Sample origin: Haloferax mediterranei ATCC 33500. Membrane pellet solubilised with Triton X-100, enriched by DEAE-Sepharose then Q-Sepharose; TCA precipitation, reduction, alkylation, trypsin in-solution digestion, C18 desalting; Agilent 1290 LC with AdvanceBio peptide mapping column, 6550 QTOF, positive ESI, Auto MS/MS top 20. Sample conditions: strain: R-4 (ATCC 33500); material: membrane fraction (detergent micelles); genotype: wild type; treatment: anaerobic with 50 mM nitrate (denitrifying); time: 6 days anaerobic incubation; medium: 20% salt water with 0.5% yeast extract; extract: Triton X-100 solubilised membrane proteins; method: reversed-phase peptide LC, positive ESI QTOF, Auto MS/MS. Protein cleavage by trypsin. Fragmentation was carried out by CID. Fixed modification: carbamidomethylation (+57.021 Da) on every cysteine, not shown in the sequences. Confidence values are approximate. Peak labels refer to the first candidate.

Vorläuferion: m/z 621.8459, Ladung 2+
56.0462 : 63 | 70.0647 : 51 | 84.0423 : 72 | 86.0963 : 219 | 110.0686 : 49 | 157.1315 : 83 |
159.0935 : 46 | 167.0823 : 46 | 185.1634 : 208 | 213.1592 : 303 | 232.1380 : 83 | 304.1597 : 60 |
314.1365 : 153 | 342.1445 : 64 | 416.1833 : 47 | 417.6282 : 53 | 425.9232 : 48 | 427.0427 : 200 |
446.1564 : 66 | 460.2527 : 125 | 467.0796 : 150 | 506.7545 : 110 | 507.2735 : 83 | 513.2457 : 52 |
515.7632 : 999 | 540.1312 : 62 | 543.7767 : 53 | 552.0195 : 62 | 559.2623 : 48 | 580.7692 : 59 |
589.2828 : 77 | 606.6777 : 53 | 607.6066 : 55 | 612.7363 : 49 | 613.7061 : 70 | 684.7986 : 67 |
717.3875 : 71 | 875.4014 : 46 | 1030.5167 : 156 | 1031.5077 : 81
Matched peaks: 70.0647 P immonium, 86.0963 L/I immonium, 185.1634 a2, 213.1592 b2, 232.1380 y2, 314.1365 internal PDT, 460.2527 y4, 506.7545 y10-H2O++, 515.7632 y10++, 717.3875 y7, 1030.5167 y10
Best match: IVPDTSAVIDGR (very likely, 90%)
Modified residues: none
Calculated mass: 1241.6616 Da
Mass error: +12.6 ppm
Matched intensity: 56%
Bonds covered: 4 of 11
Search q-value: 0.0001
Measured neutral mass: 1241.677 Da